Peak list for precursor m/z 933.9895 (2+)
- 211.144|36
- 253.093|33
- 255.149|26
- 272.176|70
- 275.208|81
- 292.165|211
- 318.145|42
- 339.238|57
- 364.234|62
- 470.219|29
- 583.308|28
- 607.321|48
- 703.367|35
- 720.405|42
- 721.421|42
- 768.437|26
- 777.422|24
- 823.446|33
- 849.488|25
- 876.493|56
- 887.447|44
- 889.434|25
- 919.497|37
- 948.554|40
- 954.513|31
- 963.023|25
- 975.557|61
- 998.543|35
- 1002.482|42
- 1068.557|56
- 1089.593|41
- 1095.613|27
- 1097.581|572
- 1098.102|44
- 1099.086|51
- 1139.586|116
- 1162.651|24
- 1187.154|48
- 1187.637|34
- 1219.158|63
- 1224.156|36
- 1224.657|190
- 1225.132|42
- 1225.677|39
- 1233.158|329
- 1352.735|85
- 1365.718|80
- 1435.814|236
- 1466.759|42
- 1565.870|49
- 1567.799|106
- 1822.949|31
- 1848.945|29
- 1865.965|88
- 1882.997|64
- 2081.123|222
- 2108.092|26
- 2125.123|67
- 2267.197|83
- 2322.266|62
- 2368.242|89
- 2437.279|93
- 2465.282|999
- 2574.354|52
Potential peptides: {"WITNGGVANWYFVLAR": "75%"}
Measured neutral mass: 1865.964 Da
Peaks accounted for: [(768.437, "y6"), (954.513, "y7"), (1068.557, "y8"), (1139.586, "y9"), (1466.759, "y13"), (1567.799, "y14"), (272.176, "a2")]

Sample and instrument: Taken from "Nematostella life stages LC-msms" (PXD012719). Sample source (organism): Nematostella vectensis. The peptides result from digestion with trypsin. Which instrument? Q Exactive. Charge deconvolution was applied to those fragments whose charge was readable.